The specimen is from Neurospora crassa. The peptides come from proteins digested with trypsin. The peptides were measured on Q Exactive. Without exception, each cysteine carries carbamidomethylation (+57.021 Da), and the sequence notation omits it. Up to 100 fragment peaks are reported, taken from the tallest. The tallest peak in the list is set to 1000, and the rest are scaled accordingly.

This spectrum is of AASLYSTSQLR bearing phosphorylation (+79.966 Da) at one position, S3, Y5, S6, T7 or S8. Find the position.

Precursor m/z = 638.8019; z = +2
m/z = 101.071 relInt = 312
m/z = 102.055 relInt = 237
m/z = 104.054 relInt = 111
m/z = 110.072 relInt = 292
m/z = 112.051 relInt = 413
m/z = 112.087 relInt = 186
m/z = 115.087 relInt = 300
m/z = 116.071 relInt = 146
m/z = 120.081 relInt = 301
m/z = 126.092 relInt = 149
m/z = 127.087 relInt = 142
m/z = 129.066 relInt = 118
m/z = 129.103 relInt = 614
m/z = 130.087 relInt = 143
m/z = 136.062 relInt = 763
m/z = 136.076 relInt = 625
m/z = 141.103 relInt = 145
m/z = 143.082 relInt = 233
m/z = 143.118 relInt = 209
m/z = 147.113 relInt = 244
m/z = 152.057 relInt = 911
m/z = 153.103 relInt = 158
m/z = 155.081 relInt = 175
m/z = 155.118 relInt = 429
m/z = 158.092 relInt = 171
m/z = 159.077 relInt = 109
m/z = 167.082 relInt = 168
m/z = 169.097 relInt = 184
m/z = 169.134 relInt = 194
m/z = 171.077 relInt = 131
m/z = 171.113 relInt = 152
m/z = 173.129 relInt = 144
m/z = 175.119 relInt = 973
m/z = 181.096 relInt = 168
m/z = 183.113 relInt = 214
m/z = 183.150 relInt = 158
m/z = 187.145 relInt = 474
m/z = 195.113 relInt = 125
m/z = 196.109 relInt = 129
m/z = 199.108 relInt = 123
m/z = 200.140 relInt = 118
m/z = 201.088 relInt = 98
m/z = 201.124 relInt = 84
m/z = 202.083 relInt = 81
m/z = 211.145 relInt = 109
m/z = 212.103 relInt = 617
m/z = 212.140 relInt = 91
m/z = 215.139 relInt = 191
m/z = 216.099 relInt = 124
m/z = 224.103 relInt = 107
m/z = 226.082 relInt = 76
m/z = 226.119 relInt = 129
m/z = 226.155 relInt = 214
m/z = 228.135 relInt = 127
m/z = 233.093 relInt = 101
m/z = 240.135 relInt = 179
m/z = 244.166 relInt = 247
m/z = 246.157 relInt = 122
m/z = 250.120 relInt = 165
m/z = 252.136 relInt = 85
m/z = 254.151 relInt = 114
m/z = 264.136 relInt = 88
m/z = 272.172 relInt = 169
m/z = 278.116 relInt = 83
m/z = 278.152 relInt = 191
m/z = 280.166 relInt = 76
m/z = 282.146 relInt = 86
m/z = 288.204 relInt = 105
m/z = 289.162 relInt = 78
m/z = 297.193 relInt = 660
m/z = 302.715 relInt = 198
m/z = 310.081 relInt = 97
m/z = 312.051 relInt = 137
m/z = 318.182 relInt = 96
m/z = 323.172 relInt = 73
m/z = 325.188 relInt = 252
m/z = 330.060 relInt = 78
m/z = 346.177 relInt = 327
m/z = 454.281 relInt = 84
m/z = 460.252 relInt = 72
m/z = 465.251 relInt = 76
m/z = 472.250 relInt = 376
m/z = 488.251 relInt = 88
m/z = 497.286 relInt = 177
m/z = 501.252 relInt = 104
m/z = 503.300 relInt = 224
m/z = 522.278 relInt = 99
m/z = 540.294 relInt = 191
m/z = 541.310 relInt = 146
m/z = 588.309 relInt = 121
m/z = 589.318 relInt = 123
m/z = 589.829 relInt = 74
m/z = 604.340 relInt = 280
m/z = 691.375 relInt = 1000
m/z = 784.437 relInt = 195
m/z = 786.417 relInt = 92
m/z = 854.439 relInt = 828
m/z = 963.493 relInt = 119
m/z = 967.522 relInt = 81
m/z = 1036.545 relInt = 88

What is seen for b3 at 310.081, y7 at 854.439 and y8 at 967.522 fits S3 and does not fit Y5. b3 at 310.081, y6 at 691.375 and y7 at 854.439 can be matched with the modification on S3, but not with it on S6. On the basis of y5 at 604.340, y6 at 691.375 and y7 at 854.439, the site that fits is S3, not T7. Modified at S3: AAS(ph)LYSTSQLR.

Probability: 99%
Explained peaks: 175.12 y1, 288.20 y2, 503.30 y4, 604.34 y5, 691.38 y6, 854.44 y7, 967.52 y8, 143.08 b2, 310.08 b3, 158.09 y1-NH3, 1036.55 y9-H3PO4, 212.10 b3-H3PO4, 325.19 b4-H3PO4, 488.25 b5-H3PO4, 115.09 a2, 101.07 imm. Q, 112.09 imm. R-NH3, 136.08 imm. Y